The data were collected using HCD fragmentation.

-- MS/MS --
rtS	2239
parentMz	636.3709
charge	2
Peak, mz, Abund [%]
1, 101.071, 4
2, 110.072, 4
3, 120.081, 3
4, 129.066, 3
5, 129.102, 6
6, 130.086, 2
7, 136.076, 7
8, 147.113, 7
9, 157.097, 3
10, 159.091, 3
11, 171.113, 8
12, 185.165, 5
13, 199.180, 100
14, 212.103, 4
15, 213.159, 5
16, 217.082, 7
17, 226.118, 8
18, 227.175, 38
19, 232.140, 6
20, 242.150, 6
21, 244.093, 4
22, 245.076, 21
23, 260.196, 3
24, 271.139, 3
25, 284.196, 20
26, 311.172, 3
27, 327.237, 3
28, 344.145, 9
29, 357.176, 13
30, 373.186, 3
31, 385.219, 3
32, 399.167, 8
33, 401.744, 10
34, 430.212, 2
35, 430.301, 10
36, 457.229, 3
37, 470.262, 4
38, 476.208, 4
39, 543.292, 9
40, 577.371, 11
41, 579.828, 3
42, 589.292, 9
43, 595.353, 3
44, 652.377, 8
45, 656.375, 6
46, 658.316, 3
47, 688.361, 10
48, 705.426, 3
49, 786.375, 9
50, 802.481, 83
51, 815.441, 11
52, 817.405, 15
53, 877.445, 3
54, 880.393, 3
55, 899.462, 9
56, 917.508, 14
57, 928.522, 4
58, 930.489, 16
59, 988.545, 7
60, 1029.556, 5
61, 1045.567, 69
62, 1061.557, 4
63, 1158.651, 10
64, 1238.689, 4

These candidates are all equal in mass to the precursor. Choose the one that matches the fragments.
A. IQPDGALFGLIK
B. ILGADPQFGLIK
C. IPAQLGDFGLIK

Which one? B, ILGADPQFGLIK. Count of matched b and y ions: 8 for A, 16 for B and 7 for C.

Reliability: 99%
Ion assignments: 101.07 imm(Q) | 120.08 imm(F) | 129.07 internal GA | 129.10 y1-H2O | 130.09 y1-NH3 | 147.11 y1 | 171.11 internal LG | 199.18 a2 | 226.12 internal PQ | 227.18 b2 | 242.15 internal LGA | 244.09 internal GAD | 260.20 y2 | 284.20 b3 | 357.18 internal LGAD | 373.19 internal PQF | 401.74 y7²⁺ | 430.30 y4 | 470.26 b5 | 543.29 internal PQFGL | 577.37 y5 | 579.83 y11²⁺ | 656.38 internal PQFGLI | 705.43 y6 | 802.48 y7 | 899.46 b9 | 917.51 y8 | 988.55 y9 | 1045.57 y10 | 1158.65 y11
Further peaks fit a co-eluting peptide: DEVLEVLEDGR (2+), giving 232.14 y2 | 245.08 b2 | 344.15 b3 | 457.23 b4 | 476.21 y4 | 589.29 y5 | 688.36 y6 | 817.41 y7 | 930.49 y8 | 1029.56 y9